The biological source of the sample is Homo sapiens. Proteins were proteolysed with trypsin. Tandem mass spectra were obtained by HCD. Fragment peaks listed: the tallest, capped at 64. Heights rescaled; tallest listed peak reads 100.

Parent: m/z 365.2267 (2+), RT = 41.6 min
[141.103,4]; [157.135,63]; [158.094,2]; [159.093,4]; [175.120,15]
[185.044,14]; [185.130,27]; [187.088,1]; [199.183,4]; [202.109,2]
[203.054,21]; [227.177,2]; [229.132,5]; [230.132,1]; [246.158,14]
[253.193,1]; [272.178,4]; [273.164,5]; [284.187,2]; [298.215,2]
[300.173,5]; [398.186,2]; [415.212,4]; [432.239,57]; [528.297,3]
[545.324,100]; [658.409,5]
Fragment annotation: y1 = 175.120; y2 = 246.158; y3 = 432.239; y4 = 545.324; y4++ = 273.164; y5 = 658.409; b2 = 185.130; b3 = 298.215; y1-NH3 = 158.094; y2-NH3 = 229.132; y3-NH3 = 415.212; y4-NH3 = 528.297; a2 = 157.135; internal-LL-CO = 199.183; internal-LL = 227.177; internal-LW-CO = 272.178; internal-LW = 300.173; immonium W = 159.093
Proposed sequence: ALLWAR
Assignment confidence: 99%
PTMs: none
Formula: C35H56N10O7
Theoretical neutral mass: 728.4333 Da
Share of listed intensity explained: 87%
From protein: ATP-dependent RNA helicase SUPV3L1, mitochondrial (SUPV3L1, Q8IYB8)
Organism: Homo sapiens